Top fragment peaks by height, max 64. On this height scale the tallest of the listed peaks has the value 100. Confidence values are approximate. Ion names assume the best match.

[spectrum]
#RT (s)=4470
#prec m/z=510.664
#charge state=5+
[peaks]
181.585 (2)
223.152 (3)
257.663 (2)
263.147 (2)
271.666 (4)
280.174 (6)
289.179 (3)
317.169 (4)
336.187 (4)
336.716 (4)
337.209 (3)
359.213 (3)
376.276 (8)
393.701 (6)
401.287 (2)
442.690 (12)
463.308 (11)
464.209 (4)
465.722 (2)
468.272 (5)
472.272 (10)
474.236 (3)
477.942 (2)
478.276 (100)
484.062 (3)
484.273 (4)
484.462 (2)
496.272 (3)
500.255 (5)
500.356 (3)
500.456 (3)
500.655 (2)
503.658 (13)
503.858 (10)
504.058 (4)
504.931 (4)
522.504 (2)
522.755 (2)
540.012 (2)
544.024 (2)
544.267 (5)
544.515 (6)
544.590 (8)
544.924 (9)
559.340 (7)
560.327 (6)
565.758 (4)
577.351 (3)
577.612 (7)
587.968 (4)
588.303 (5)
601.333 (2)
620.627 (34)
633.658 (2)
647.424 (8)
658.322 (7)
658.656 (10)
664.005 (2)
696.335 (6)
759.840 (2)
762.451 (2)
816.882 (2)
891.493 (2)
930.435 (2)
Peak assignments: b13³⁺ (620.627) | y2 (463.308) | b14³⁺+i (658.656) | b11³⁺+i (544.924) | y1 (376.276) | b11³⁺ (544.590) | b12³⁺ (577.612) | b14³⁺ (658.322) | y3-H2O (559.340) | y3-H2O²⁺ (280.174) | b15³⁺ (696.335) | y3-NH3 (560.327) | a2 (468.272) | b9³⁺ (464.209) | y4-H2O²⁺ (336.716) | b3²⁺ (317.169) | y2-H2O²⁺ (223.152) | y4-NH3²⁺ (337.209) | y3 (577.351) | b2 (496.272) | b1 (359.213) | y3²⁺ (289.179) | b10²⁺ (759.840) | b13²⁺ (930.435)
First choice: [+229.1629]-EHHPIHS[+79.9663]NEQIVELNSK[+229.1629], probability 98%
Modified residues: a TMT 6/10/11-plex tag on the N-terminus, phosphorylation on S7 and a TMT 6/10/11-plex tag on K17
Formula: C102[13C]8H176N29[15N]2O36P
Theoretical neutral mass: 2548.2841 Da
Share of listed intensity explained: 38%
Backbone bonds with an ion: 11 of 16
Protein: Uncharacterized protein (PF3D7_1313800, C0H5B3)
Protein's organism: Plasmodium falciparum
Precursor neutral mass: 2548.284 Da
Order taken from the database: P4-E9

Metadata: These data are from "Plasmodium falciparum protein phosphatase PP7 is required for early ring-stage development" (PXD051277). The sample originates from Plasmodium falciparum 3D7. Conditions of this sample: strain: 3D7 DiCre PP7-HA:loxP; material: schizonts (saponin-lysed parasite pellet); medium: RPMI 1640 with Albumax II in human erythrocytes; extract: SMOAC phosphopeptide enrichment, basic reversed-phase fractionation; tmt channels: vehicle (DMSO) vs rapamycin-induced PP7 disruption, 5 each; fraction: fraction 4. The digestion used trypsin. Fragmentation was carried out by CID, with Orbitrap Eclipse as the instrument.